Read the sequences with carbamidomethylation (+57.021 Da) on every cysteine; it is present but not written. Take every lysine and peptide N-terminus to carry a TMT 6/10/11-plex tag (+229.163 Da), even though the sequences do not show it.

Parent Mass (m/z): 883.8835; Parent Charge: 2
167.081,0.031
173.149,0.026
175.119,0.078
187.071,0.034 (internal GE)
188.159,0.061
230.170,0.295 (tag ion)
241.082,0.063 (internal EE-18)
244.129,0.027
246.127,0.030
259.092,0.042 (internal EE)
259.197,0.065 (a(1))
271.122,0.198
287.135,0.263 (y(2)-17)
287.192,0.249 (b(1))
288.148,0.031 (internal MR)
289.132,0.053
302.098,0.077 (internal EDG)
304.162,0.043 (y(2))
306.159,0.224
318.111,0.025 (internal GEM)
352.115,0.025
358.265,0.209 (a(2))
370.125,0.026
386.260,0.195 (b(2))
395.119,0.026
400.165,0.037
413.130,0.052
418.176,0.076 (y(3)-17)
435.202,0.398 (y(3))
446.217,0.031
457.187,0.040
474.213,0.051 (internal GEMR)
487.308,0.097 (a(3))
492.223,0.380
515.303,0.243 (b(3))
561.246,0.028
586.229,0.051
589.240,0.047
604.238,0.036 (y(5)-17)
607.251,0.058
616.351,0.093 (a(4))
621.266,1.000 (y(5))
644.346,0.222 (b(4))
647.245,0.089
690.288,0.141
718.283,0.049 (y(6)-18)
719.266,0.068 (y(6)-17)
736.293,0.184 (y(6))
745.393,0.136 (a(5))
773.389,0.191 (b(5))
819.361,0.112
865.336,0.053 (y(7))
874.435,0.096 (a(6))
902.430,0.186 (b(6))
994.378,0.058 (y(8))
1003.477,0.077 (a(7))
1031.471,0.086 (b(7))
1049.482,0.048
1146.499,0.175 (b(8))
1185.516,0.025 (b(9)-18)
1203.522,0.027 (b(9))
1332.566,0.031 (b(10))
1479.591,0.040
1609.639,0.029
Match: GVEEEEEDGEMRE
Certainty: very high, 99%
Calculated monoisotopic mass: 1765.7515 Da | Error: +0.5 ppm | Explained intensity: 73% | Protein match: Small nuclear ribonucleoprotein F (Snrpf, A6IFZ1) | Position in protein: 74-86

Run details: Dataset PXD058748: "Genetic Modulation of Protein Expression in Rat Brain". The sample was obtained from Rattus norvegicus. Conditions of this sample: material: whole brain. Protease used: trypsin. Setup: Orbitrap Fusion, HCD.